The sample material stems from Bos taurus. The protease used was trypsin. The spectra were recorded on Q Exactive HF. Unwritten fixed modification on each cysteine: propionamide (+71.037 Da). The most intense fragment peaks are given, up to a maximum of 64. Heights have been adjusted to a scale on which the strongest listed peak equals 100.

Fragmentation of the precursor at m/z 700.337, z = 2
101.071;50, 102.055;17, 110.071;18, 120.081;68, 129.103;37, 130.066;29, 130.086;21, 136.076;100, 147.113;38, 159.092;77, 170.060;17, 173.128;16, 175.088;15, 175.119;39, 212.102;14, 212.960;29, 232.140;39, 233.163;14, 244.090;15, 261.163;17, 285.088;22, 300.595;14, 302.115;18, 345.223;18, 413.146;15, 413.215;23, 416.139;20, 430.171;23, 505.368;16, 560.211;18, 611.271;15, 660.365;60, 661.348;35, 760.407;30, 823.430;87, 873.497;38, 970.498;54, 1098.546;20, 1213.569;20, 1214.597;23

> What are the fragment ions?
175.119 y1 +R, 232.140 y2 +G, 345.223 y3 +L, 660.365 y6 +SEV, 823.430 y7 +Y, 970.498 y8 +F, 1098.546 y9 +Q, 1213.569 y10 +D, 302.115 b2 +WD, 430.171 b3 +Q, 413.146 b3-NH3, 560.211 b4-NH3, 244.090 internal-DQ, 101.071 imm(Q), 102.055 imm(E), 120.081 imm(F), 136.076 imm(Y), 159.092 imm(W)

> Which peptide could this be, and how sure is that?
WDQFYSEVLGR
P(correct): 85%

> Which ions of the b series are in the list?
b2 and b3.

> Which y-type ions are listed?
y1, y2, y3, y6, y7, y8, y9 and y10.

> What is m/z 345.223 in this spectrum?
mz=345.223; ion=y3; description=the last 3 residues (LGR), charge 1+